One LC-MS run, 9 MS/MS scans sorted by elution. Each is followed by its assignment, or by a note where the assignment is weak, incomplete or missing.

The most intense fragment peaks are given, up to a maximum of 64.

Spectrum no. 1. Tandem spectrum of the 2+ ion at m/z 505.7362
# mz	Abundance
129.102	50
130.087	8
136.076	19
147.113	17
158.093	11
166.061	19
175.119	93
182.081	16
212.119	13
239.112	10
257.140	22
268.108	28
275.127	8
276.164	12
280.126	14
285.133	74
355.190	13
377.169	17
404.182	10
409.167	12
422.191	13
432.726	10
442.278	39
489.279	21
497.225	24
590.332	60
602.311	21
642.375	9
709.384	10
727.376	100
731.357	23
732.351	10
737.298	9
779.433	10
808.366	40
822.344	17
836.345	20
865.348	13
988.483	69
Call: KEEC[Carbamidomethyl]PAVR and a sodium ion in place of a proton (+21.982 Da), position not fixed by the fragments
Probability: 0.90
Competing matches: none in contention
Marked peaks:
  175.119 y1+
  808.366 a7+
  442.278 y4+
  497.225 p-NH3++
  731.357 y6+
  602.311 y5+
  836.345 b7+
  280.126 b2+
  865.348 y7-NH3+
  409.167 b3+
  158.093 y1-NH3+
  737.298 b6+

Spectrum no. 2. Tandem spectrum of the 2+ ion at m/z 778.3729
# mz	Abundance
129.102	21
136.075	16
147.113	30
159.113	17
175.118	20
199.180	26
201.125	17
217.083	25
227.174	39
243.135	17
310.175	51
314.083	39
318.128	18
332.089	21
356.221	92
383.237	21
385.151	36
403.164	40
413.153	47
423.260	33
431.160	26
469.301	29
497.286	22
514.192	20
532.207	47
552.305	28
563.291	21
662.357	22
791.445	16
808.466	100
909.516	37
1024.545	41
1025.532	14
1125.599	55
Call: C[Pyro-carbamidomethyl]TSVTDTPTLNHVK
Probability: 0.70
Competing matches: none in contention
Marked peaks:
  808.466 y7+
  1125.599 y10+
  532.207 b5+
  413.153 b4-H2O+
  1024.545 y9+
  403.164 a4+
  314.083 b3-H2O+
  909.516 y8+
  147.113 y1+
  431.160 b4+
  217.083 int. TD
  497.286 y4+
  129.102 y1-H2O+
  332.089 b3+
  563.291 y10++
  383.237 y3+
  514.192 b5-H2O+
  318.128 int. TDT
  201.125 int. VT
  791.445 y7-NH3+

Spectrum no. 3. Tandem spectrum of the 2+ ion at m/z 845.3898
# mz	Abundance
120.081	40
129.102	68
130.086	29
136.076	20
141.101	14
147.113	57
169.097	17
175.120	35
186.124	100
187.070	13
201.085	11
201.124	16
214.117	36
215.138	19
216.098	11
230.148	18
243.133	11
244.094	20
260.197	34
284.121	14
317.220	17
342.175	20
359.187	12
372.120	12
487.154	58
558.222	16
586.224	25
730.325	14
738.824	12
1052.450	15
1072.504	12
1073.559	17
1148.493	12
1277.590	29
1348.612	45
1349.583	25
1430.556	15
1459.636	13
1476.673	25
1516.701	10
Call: NVQAEEMVEFSSGLK and a sodium ion in place of a proton (+21.982 Da), position not fixed by the fragments
Probability: 0.90
Competing matches: none in contention
Marked peaks:
  186.124 a2+
  129.102 y1-H2O+
  147.113 y1+
  1348.612 y12+
  120.081 immonium F
  214.117 b2+
  260.197 y2+
  130.086 y1-NH3+
  1277.590 y11+
  1476.673 y13+
  342.175 b3+
  317.220 y3+
  1052.450 b9+
  730.325 y13-NH3++
  1459.636 y13-NH3+
  738.824 y13++

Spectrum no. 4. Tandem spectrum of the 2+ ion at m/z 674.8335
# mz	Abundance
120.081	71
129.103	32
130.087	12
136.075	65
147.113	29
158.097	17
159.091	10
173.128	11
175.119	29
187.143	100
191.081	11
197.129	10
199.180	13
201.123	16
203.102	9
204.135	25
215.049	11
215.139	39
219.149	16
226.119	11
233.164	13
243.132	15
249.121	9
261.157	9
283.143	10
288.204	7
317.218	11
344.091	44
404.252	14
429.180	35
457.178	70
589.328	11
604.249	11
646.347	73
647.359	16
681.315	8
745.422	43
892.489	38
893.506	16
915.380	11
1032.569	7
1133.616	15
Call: C[Pyro-carbamidomethyl]AEIFVGGQSIGK
Probability: 0.75
Competing matches: none in contention
Marked peaks:
  646.347 y7+
  120.081 immonium F
  457.178 b4+
  344.091 b3+
  745.422 y8+
  215.139 int. EI-CO
  892.489 y9+
  429.180 a4+
  129.103 y1-H2O+
  147.113 y1+
  204.135 y2+
  201.123 int. SI
  243.132 int. EI
  404.252 y4+
  130.087 y1-NH3+
  589.328 y6+
  215.049 b2+
  604.249 b5+
  173.128 int. SI-CO
  317.218 y3+

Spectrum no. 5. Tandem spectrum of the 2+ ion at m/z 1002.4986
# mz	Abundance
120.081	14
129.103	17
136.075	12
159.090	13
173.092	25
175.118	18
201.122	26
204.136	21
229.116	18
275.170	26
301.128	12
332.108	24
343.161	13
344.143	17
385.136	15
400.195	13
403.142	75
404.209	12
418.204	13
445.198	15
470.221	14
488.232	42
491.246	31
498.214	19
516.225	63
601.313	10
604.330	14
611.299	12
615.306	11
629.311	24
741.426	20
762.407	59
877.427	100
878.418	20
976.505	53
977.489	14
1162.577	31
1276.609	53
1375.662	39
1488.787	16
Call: ATDDIIVNWVN[Deamidated]GTLSEAGK
Probability: 0.99
Competing matches: none in contention
Marked peaks:
  877.427 y9+
  403.142 b4+
  516.225 b5+
  762.407 y8+
  976.505 y10+
  1276.609 y12+
  488.232 a5+
  1375.662 y13+
  1162.577 y11+
  491.246 y5+
  201.122 int. LS
  275.170 y3+
  173.092 b2+
  332.108 int. TDD
  629.311 b6+
  204.136 y2+
  498.214 b5-H2O+
  229.116 int. DI
  344.143 int. DDI
  129.103 y1-H2O+
  1488.787 y14+
  385.136 b4-H2O+
  604.330 y6+
  400.195 int. VNW
  159.090 immonium W
  611.299 b6-H2O+
  404.209 y4+
  301.128 int. NW

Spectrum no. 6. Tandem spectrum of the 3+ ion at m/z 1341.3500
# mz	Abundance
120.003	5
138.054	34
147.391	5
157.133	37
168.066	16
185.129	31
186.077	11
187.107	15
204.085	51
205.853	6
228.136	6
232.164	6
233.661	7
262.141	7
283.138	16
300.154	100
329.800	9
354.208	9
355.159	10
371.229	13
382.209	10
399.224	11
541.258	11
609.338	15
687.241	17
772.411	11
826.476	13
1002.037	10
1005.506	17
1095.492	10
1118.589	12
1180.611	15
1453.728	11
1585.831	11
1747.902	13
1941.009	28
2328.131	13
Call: AIDVPGQVQVYELQPSNLEPEQPLQEIMGAVAADKDK isolated at M+2
Probability: 0.55
Competing matches: none in contention
Marked peaks:
  300.154 b3+
  157.133 a2+
  185.129 b2+
  1005.506 y10+
  187.107 y3-NH3++
  609.338 int. PGQVQV
  371.229 a4+
  1118.589 y11+
  1585.831 y15+
  399.224 b4+
  382.209 int. VPGQ
  262.141 y2+
  228.136 int. GAV

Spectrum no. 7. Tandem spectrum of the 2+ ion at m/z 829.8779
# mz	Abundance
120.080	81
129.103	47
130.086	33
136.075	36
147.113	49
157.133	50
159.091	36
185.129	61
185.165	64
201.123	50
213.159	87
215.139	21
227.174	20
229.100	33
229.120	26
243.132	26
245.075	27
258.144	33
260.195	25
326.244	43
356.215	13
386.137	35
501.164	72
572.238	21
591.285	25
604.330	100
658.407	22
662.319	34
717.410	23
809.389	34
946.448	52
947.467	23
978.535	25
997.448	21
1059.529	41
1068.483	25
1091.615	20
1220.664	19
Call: C[Pyro-carbamidomethyl]IEDVIHFAWEEK
Probability: 0.70
Competing matches: none in contention
Marked peaks:
  213.159 int. VI
  120.080 immonium F
  501.164 b4+
  185.165 int. VI-CO
  946.448 y7+
  147.113 y1+
  129.103 y1-H2O+
  1059.529 y8+
  159.091 immonium W
  386.137 b3+
  662.319 y5+
  809.389 y6+
  258.144 y2-H2O+
  229.100 a2+
  130.086 y1-NH3+
  245.075 int. ED
  243.132 int. IE
  591.285 y4+
  1068.483 b9+
  215.139 int. IE-CO
  997.448 b8+

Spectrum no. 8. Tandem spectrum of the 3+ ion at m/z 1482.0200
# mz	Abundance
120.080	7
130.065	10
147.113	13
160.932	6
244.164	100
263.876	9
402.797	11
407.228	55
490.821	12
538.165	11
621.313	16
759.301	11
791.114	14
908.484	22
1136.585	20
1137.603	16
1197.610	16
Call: ILLNYFGNYVPNSWTQEN[Deamidated]GC[Carbamidomethyl]ALC[Carbamidomethyl]DFDTIDLSTVDVYPK isolated at M+1
Probability: 0.40
Competing matches: ILLNYFGNYVPN[Deamidated]SWTQENGC[Carbamidomethyl]ALC[Carbamidomethyl]DFDTIDLSTVDVYPK isolated at M+1 (0.05); ILLNYFGNYVPNSWTQENGC[Carbamidomethyl]ALC[Carbamidomethyl]DFDTIDLSTVDVYPK isolated at M+2 (0.05)
The 1 Da shift has two readings: isotope or deamidation.
Marked peaks, taking the likeliest candidate:
  244.164 y2+
  407.228 y3+
  908.484 y8+
  1136.585 y10+
  621.313 y5+
  1197.610 b10+
  147.113 y1+
  120.080 immonium F

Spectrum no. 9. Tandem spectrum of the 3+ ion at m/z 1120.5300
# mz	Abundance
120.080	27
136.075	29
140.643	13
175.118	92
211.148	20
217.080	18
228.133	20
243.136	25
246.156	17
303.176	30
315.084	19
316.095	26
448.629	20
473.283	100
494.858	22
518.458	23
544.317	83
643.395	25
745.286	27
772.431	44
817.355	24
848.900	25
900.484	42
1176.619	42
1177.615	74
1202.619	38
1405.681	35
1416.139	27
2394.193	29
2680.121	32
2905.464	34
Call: LESTENTLQEATSSMSLMTQFEQEVAGLQR isolated at M+1
Probability: 0.80
Competing matches: LESTEN[Deamidated]TLQEATSSMSLMTQFEQEVAGLQR (0.05)
The 1 Da shift has two readings: isotope or deamidation.
Marked peaks, taking the likeliest candidate:
  473.283 y4+
  175.118 y1+
  544.317 y5+
  1177.615 y10+ isotope
  772.431 y7+
  900.484 y8+
  1176.619 y10+
  1405.681 y12+
  303.176 y2+
  120.080 immonium F
  643.395 y6+
  243.136 b2+
  228.133 int. VAG
  217.080 int. ES

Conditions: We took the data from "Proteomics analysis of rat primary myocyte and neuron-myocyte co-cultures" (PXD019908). Sample source (organism): Rattus norvegicus. The study asks how sympathetic neurons affect cardiomyocyte network dynamics and conduction, using neonatal rat cardiomyocyte monocultures and sympathetic stellate neuron–cardiomyocyte co-cultures. Label-free proteomics compared co-cultures with myocyte monocultures. Only the co-culture runs are in this set. Experimental condition: material: neonatal cardiomyocyte and sympathetic neuron co-culture cells; treatment: co-culture with sympathetic stellate neurons. The peptides come from proteins digested with trypsin. These spectra were measured on Q Exactive.